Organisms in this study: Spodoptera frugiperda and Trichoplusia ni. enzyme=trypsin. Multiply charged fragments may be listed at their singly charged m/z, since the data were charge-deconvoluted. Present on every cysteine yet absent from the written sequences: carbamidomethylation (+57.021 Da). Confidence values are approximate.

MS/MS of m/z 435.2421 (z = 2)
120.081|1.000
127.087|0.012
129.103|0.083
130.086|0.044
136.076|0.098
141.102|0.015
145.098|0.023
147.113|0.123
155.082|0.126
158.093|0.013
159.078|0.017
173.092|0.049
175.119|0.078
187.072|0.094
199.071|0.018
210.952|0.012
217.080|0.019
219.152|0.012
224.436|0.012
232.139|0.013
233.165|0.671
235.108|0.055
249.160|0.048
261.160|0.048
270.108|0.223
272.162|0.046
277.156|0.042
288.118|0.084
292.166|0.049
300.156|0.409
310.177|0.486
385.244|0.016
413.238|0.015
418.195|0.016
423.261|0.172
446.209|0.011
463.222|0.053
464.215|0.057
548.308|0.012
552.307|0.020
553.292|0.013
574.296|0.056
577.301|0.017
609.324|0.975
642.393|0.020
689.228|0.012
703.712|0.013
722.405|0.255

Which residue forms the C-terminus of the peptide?
Lysine [K].

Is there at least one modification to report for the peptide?
None to report.

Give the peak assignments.
- immonium F, 120.081
- y5, 609.324
- a2, 233.165
- y2, 310.177
- int. IGE, 300.156
- y6, 722.405
- y3, 423.261
- y1, 147.113
- immonium Y, 136.076
- int. GE, 187.072
- y1-H2O, 129.103
- int. GELY, 463.222
- y2-H2O, 292.166
- int. LY-CO, 249.160
- b2, 261.160
- y1-NH3, 130.086
- int. LY, 277.156
- y4, 552.307
- int. GE-CO, 159.078
- int. IGEL, 413.238

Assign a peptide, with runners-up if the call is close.
FIGELYK - firm

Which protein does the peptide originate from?
Eukaryotic translation initiation factor 4 gamma 3 isoform X1 (LOC118281452, A0A9R0DKE6, Spodoptera frugiperda), residues 1176 to 1182; the same sequence is also encoded elsewhere (other genes: 2).

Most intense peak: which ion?
At m/z 120.081: immonium F, corresponding to the immonium ion of phenylalanine.

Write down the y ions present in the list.
y1, y2, y3, y4, y5 and y6.